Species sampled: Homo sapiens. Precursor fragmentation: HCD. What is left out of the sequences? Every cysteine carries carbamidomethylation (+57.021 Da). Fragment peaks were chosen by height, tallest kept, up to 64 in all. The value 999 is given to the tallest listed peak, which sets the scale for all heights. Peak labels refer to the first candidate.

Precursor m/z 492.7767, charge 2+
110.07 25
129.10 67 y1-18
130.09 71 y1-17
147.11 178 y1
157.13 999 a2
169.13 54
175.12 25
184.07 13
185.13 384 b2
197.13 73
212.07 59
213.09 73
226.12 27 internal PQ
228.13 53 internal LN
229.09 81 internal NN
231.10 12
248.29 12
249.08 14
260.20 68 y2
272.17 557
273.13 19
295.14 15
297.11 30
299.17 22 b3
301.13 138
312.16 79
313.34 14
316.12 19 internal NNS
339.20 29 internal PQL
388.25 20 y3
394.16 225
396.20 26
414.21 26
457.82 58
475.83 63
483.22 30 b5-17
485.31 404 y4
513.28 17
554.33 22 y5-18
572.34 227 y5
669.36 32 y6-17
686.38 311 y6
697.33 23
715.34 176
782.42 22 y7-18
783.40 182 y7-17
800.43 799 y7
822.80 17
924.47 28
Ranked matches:
* ALNNSPQLK (prob. 99%)
Molecular formula: C42H73N13O14
Calculated monoisotopic mass: 983.5400 Da
Mass error: -1.2 ppm
Share of listed intensity explained: 68%
Backbone bonds with an ion: 7 of 8
Organism: Homo sapiens
Precursor neutral mass: 983.539 Da